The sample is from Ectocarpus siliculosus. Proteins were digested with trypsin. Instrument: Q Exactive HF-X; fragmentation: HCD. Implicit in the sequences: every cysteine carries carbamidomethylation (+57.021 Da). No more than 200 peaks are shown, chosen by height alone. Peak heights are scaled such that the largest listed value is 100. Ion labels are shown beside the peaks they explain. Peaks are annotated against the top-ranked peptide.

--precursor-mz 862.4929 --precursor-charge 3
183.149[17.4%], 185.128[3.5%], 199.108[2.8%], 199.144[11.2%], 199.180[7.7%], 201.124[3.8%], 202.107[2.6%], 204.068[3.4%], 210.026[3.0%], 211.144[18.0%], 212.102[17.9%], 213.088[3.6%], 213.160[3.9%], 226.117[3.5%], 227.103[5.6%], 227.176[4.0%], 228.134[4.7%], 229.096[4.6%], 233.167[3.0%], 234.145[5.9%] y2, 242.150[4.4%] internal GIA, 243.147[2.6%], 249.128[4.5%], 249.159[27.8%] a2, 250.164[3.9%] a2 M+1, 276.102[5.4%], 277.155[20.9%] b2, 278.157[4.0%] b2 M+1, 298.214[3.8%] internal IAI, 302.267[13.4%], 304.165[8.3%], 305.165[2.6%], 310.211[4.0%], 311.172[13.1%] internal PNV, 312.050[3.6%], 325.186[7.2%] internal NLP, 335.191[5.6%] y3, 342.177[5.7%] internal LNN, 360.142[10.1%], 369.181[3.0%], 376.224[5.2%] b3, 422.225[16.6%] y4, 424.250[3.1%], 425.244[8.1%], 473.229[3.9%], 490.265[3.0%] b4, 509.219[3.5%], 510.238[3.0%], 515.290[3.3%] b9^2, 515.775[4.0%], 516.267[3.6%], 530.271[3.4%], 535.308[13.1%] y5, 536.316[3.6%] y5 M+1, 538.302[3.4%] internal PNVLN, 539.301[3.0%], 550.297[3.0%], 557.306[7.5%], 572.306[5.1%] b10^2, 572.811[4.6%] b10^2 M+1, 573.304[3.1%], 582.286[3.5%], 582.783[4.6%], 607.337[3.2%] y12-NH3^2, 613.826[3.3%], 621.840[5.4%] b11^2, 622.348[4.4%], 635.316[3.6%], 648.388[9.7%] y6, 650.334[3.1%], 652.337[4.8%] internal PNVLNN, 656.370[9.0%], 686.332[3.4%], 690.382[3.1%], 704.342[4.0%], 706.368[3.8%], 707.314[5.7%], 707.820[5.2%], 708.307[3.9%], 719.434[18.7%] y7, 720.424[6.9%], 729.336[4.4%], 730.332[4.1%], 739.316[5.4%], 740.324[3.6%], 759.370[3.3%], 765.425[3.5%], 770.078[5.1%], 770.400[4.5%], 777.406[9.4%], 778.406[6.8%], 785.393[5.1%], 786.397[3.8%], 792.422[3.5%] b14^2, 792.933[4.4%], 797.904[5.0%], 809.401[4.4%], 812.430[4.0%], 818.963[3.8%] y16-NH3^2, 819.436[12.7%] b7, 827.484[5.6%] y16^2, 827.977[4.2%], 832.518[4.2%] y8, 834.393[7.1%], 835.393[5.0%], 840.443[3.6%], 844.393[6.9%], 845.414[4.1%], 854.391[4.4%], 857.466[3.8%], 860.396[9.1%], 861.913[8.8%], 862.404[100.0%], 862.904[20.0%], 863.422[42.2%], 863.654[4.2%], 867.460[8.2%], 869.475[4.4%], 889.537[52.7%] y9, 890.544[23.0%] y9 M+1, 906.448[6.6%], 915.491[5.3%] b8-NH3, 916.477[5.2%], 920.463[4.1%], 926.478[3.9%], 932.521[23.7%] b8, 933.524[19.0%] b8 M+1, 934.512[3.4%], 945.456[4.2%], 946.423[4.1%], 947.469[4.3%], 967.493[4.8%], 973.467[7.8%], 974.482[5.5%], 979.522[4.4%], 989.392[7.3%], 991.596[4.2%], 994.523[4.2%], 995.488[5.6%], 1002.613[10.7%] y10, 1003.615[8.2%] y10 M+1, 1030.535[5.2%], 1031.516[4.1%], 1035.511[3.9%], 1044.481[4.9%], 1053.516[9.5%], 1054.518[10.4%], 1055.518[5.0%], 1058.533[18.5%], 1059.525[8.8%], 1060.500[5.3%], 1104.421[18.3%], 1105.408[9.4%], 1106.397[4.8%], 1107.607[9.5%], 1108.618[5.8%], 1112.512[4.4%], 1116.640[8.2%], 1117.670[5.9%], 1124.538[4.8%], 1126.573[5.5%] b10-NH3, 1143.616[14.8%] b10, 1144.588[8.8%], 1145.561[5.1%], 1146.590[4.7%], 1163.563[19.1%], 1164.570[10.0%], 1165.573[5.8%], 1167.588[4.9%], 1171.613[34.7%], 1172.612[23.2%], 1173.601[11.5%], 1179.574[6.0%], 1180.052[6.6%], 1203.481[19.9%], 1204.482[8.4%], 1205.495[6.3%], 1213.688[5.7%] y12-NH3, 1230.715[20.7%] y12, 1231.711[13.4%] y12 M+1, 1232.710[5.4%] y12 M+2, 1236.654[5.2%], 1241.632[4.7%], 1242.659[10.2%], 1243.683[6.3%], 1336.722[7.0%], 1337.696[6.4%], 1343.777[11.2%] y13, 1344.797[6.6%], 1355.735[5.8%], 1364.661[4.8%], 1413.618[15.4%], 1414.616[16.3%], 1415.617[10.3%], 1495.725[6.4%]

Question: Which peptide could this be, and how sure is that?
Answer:
* IYVNKSNLPNVLNNLGIAILSTSK (almost certain, 99%)

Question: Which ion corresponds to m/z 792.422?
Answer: The m/z 792.422 peak is b14^2, meaning the first 14 residues (IYVNKSNLPNVLNN), charge 2+.